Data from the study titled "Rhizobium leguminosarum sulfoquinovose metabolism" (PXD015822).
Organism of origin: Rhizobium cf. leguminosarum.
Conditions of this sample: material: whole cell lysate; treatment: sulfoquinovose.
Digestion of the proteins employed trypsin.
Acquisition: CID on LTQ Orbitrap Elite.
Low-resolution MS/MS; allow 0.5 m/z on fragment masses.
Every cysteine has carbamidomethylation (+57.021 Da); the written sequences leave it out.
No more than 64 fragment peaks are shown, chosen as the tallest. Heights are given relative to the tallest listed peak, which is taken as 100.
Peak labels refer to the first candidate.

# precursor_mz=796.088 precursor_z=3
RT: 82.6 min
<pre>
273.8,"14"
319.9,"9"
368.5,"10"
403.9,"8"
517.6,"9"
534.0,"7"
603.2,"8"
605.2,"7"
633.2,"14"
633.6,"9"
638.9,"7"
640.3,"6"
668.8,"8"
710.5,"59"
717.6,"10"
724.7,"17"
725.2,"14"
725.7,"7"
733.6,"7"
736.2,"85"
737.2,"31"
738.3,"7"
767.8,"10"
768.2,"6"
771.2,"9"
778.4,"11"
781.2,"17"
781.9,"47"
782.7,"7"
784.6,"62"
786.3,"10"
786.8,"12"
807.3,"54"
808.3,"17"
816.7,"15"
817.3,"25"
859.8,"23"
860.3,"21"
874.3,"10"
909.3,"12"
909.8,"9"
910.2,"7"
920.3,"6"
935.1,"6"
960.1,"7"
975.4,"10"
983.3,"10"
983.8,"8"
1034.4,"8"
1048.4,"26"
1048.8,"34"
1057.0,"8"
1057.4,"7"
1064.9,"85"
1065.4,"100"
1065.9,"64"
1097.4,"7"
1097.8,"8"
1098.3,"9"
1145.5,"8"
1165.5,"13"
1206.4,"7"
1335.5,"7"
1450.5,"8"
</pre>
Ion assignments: 273.8 y2+; 319.9 y5++; 368.5 y6++; 517.6 y9++; 603.2 b11-H2O++; 638.9 y11++; 710.5 y19+++; 717.6 y13++; 724.7 b13-H2O++; 733.6 b13++; 736.2 y6+; 737.2 y6+ isotope; 781.2 b14-H2O++; 786.8 y14++; 807.3 y7+; 808.3 y7+ isotope; 816.7 b15-H2O++; 859.8 y15++; 874.3 b16++; 909.3 y16++; 920.3 y8+; 960.1 y17++; 983.3 b18-H2O++; 1034.4 y9+; 1048.4 b19-NH3++ or b19-H2O++; 1057.0 b19++; 1065.4 y19++; 1097.4 b20-H2O++; 1145.5 y10-H2O+; 1206.4 b11-NH3+; 1335.5 b12-NH3+
Candidates:
#1 QEPLTVFHSALENIAPHVEVR, high, 99%
PTMs: none; Elemental formula: C107H168N30O32; Intensity explained: 52%; Cleavages seen: 13 of 20; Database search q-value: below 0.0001; Precursor neutral mass: 2385.242 Da; Order taken from the database: Q1-E2, P3-L4, S9-A10, L11-E12, H17-E19, V20-R21